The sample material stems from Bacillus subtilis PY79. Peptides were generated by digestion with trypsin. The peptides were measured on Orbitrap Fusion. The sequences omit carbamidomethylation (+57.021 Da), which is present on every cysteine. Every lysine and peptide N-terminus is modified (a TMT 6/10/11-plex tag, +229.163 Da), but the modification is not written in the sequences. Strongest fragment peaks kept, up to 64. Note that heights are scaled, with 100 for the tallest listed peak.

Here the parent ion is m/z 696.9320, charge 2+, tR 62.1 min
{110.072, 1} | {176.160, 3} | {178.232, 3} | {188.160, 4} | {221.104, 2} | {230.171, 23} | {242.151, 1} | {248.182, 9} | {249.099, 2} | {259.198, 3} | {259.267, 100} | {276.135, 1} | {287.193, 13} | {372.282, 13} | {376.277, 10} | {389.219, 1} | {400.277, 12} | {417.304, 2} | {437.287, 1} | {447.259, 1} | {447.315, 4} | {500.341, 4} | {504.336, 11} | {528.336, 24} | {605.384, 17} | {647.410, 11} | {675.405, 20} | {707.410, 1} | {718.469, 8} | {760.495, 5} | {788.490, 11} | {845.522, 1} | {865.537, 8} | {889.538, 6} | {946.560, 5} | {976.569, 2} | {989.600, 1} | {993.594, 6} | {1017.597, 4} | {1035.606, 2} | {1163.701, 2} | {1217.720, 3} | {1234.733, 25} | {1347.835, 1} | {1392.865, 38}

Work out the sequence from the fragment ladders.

Given a precursor m/z of 696.9320 and a charge of 2+, the neutral mass equals 1391.849 Da.

Here is the y series, read from the C-terminus and starting from water plus a proton (19.018):
y1 376.277: +357.259 = K(+229.16)
y2 447.315: +71.038 = A
y3 504.336: +57.021 = G
y4 605.384: +101.048 = T
y5 718.469: +113.085 = L/I
y6 865.537: +147.068 = F
y7 993.594: +128.057 = Q
Gap from the last y ion to MH+: 399.26 = possibly A + V, or G + L/I, after taking off the terminal +229.16

Beginning at a proton (1.007), read the b ions from the N-terminus:
b1 287.193: +286.186 = G with the terminal +229.16
b2 400.277: +113.084 = L/I
b3 528.336: +128.059 = Q
b4 675.405: +147.069 = F
b5 788.490: +113.085 = L/I
b6 889.538: +101.048 = T
b7 946.560: +57.022 = G
b8 1017.597: +71.037 = A
Step from the last b ion to MH+ less water: 357.25 = K(+229.16)

It matches GIQFITGAK, which is 1391.854 Da by calculation. Note that the steps do not separate L from I.

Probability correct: 0.99
Assignments: 1392.865 = precursor | 528.336 = b3 | 230.171 = cleaved tag | 675.405 = b4 | 605.384 = y4 | 287.193 = b1 | 372.282 = a2 | 400.277 = b2 | 504.336 = y3 | 647.410 = a4 | 788.490 = b5 | 376.277 = y1 | 718.469 = y5 | 865.537 = y6 | 889.538 = b6 | 993.594 = y7 | 946.560 = b7 | 760.495 = a5 | 447.315 = y2 | 500.341 = a3 | 1017.597 = b8 | 259.198 = a1 | 976.569 = y7-NH3 | 242.151 = IQ internal | 989.600 = a8 | 276.135 = QF internal | 389.219 = IQF internal